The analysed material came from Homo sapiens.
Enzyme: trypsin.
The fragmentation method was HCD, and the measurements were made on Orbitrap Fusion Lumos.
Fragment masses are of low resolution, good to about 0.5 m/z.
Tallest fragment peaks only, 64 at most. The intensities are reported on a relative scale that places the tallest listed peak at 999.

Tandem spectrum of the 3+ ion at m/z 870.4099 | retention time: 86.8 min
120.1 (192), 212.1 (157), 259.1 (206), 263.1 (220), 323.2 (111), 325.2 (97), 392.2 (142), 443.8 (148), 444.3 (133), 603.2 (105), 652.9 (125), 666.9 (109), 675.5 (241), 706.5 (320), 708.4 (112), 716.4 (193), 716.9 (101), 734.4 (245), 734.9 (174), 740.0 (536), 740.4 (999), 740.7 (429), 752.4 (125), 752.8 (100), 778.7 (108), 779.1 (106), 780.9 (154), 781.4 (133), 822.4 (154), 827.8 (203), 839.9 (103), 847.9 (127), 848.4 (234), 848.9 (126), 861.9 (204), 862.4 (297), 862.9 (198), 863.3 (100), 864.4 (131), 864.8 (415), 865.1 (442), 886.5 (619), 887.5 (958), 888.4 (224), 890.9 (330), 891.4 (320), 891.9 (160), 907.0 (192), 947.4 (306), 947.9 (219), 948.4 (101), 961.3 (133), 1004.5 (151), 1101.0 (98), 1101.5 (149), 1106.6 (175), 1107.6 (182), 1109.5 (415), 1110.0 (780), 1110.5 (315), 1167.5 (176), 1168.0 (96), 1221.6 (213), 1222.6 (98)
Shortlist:
#1 [Carbamyl]-SFDPNLLHNNGHNGYPNGTSAALR (30%)
#2 something unlisted (70%)
Precursor neutral mass: 2608.208 Da
Ion assignments: imm. F (120.1); y9^2 (443.8); y7 (675.5); y21^3 (740.0); b13^2 (752.4); b14^2 (780.9); b15^2 (862.4); p-H2O^3 (864.8); y9 (886.5); y17^2 (890.9); y18^2 (947.4); y11 (1106.6); y21^2 (1109.5); a10 (1167.5)